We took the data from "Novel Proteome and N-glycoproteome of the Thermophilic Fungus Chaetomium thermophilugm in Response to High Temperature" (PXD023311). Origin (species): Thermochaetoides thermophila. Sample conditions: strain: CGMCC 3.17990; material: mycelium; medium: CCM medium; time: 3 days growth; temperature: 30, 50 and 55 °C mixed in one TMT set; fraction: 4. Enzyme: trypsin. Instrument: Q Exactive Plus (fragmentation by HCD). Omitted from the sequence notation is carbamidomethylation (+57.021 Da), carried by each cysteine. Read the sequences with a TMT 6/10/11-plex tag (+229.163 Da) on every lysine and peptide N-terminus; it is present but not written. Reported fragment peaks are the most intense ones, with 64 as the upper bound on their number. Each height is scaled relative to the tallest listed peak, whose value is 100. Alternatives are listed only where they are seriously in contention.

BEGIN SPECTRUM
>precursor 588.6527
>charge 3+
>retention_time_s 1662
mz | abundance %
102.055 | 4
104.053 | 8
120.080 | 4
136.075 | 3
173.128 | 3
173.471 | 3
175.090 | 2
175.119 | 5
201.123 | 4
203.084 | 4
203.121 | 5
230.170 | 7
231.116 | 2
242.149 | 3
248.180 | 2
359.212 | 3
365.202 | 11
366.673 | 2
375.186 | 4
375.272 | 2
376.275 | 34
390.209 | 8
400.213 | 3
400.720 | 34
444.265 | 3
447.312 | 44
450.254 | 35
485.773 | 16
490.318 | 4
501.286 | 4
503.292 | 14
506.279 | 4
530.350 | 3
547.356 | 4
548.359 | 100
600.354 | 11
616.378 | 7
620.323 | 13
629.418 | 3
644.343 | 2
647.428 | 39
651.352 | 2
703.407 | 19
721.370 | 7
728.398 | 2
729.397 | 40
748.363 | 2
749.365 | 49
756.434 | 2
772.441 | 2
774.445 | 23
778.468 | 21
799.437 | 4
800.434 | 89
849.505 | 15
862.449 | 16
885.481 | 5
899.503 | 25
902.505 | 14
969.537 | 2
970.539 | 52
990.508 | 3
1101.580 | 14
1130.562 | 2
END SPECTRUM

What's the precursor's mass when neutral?
Take the m/z, subtract 1.00728, multiply what remains by 3, and you get 1762.936 Da.

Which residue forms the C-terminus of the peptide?
Arginine, written R.

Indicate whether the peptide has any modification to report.
No modification to report.

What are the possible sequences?
EFNELQASILSQR
Confidence: 0.99

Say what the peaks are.
imm. E 102.055
imm. F 120.080
y1 175.119
whole tag 230.170
b1 359.212
y3 390.209
y4 503.292
b2 506.279
y5 616.378
b3 620.323
y6 703.407
a4 721.370
b4 749.365
y7-H2O 756.434
y7 774.445
b5 862.449
y8-NH3 885.481
y8 902.505
b6 990.508
b8-H2O 1130.562

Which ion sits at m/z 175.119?
Peak m/z 175.119 -> y1: the last residue (R), charge 1+.